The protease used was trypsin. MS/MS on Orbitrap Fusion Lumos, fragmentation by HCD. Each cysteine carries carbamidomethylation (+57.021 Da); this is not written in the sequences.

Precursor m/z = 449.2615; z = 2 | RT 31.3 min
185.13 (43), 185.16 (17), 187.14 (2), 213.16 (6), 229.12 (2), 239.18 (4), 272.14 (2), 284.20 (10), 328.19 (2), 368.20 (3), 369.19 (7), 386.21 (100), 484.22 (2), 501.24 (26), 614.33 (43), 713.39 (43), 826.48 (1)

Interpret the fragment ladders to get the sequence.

Precursor at m/z 449.2615 and 2+, hence neutral mass 896.508 Da.

Beginning at water plus a proton (19.018), read the y ions from the C-terminus:
y? 386.21: +367.19 = an unread stretch
y? 501.24: +115.03 = D
y? 614.33: +113.09 = L/I
y? 713.39: +99.06 = V
y? 826.48: +113.09 = L/I
From the end of the y ladder to the whole peptide (MH+): 71.04 = A

b ions in order from the N-terminus, measured from a proton (1.007):
b2 185.13: +184.12 = tentatively A + L/I, order unknown
b3 284.20: +99.07 = V

Together the steps give ALVLD[gap 367.19], with each open stretch written as its mass. L = Leu or Ile.

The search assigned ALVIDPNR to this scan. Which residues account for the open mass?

PNR weighs 367.197, for the gap of 367.19.
Its calculated mass is 896.508 Da, and the precursor gives 896.508.

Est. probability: 0.99
Peaks accounted for:
386.21: y3
501.24: y4
614.33: y5
713.39: y6
826.48: y7
185.13: b2
284.20: b3
272.14: y2-NH3
368.20: y3-H2O
369.19: y3-NH3
484.22: y4-NH3
185.16: internal-LV-CO
213.16: internal-LV
229.12: internal-ID
328.19: internal-VID